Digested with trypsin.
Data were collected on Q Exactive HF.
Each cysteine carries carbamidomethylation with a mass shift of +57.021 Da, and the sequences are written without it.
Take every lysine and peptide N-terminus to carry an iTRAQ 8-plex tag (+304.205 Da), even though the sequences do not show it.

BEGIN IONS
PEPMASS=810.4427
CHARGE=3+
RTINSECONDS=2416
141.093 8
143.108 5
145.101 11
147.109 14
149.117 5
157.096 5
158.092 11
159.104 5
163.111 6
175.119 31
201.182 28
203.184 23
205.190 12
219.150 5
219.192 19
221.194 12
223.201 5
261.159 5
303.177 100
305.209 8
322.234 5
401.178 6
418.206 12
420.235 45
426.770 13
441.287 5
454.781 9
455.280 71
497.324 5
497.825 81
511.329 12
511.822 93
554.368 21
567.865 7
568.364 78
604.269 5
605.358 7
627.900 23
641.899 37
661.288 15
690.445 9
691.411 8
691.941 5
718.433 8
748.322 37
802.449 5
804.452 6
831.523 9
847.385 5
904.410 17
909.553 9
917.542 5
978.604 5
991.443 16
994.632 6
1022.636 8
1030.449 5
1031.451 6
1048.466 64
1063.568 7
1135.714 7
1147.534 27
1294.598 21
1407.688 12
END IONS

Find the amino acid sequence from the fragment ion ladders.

The neutral mass is 2428.306 Da for the 3+ precursor at m/z 810.4427.

y ions, from the C-terminus, starting at water plus a proton (19.018):
y1 175.119: +156.101 = R
y? 303.177: +128.058 = a mass that would fit Q, or A + G
y? 418.206: +115.029 = D
y? 604.269: +186.063 = a mass that would fit W, or A + D, or E + G
y? 661.288: +57.019 = G
y? 748.322: +87.034 = S
y? 847.385: +99.063 = V
y? 904.410: +57.025 = G
y? 991.443: +87.033 = S
y? 1048.466: +57.023 = G
y? 1147.534: +99.068 = V
y? 1294.598: +147.064 = F
y? 1407.688: +113.090 = L/I
Step from the last y ion to MH+: 1021.63 = a stretch that the mass alone does not identify

Series: b; read from: N-terminus; start: a proton (1.007):
b1 420.235: +419.228 = D with the terminal +304.21
b3 909.553: +489.318 = a mass that would fit G + K(+304.21)
b4 1022.636: +113.083 = L/I
b5 1135.714: +113.078 = L/I

Combined: D<gap 489.318>LLFVGSGVSG<gap 186.063>D<gap 128.058>R. These steps give only the mass of each gap. Any L could be I.

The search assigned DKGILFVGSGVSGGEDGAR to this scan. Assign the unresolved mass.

489.318 = K[iTRAQ8plex]G (calculated 489.322)
186.063 = GE (calculated 186.064)
128.058 = GA (calculated 128.059)
Peptide mass: 2428.317 Da (calculated).

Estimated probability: 99%
Interpreted peaks: y3 (303.177) | b4^2+ (511.822) | b5^2+ (568.364) | b3^2+ (455.280) | y12 (1048.466) | b1 (420.235) | b6^2+ (641.899) | y8 (748.322) | y1 (175.119) | y13 (1147.534) | y14 (1294.598) | y10 (904.410) | y11 (991.443) | y7 (661.288) | b2^2+ (426.770) | y4 (418.206) | y15 (1407.688) | y1-NH3 (158.092) | b3 (909.553) | whole tag (305.209) | b4 (1022.636) | b5 (1135.714) | y12-NH3 (1031.451) | prec-H2O^3+ (804.452) | y4-NH3 (401.178) | y9 (847.385) | internal-VG (157.096) | y12-H2O (1030.449) | y6 (604.269) | internal-LF (261.159)